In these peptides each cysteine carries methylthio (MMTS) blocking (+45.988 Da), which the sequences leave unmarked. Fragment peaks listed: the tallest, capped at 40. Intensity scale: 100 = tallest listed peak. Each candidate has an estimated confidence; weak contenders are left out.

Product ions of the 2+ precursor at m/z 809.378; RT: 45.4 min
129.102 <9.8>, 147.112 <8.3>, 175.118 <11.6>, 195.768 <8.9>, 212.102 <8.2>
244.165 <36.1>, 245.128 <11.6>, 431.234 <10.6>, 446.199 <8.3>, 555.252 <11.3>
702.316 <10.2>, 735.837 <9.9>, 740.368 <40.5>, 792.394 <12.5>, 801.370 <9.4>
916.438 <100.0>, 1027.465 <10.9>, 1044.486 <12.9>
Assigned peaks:
y(1)-H2O	129.102
y(1)	147.112
int PN	212.102
y(2)	244.165
b(2)	245.128
b(4)	446.199
int PNSQQ	555.252
b(6)	702.316
y(15)++	735.837
y(9)-H2O	801.370
y(10)	916.438
y(11)-NH3	1027.465
y(11)	1044.486
What it could be:
#1 FPNSQQPDSAGASSPK (0.90)
Calculated mass: 1616.7431 Da; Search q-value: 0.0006; Species: Saccharomyces cerevisiae

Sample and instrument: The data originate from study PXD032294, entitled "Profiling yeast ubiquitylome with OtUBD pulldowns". The sample was prepared from Saccharomyces cerevisiae. Sample details: material: whole cell lysate, affinity pulldown eluate; medium: YPD; time: mid-exponential phase. Digest: trypsin. Instrument used: Q Exactive.